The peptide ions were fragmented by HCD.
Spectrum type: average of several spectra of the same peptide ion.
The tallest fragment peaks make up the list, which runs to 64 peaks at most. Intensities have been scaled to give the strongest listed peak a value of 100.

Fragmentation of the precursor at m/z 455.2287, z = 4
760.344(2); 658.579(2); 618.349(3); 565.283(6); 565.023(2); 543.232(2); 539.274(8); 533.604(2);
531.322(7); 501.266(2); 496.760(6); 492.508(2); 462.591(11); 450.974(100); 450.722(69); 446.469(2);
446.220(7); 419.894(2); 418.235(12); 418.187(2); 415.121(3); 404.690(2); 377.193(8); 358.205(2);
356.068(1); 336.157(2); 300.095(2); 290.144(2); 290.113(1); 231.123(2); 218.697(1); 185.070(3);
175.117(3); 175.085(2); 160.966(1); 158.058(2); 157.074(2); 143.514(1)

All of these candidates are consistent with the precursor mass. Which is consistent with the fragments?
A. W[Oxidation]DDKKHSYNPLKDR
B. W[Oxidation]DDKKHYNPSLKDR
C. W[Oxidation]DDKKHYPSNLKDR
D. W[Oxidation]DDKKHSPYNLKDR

W[Oxidation]DDKKHYNPSLKDR, candidate B. Matched b and y ions: 10 for A, 12 for B, 10 for C and 10 for D.

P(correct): 0.95
Peak identities: 450.974 prec-17^4, 450.722 prec-18^4, 418.235 y3, 462.591 y11^3, 377.193 y9^3, 539.274 y13^3, 531.322 y4, 565.283 y9^2, 496.760 y8^2, 415.121 b3-18, 175.117 y1, 618.349 y5, 419.894 y10^3, 175.085 a1, 336.157 b5-18^2, 300.095 b2-18, 290.144 y2, 358.205 y6^2, 404.690 b6-18^2, 290.113 a2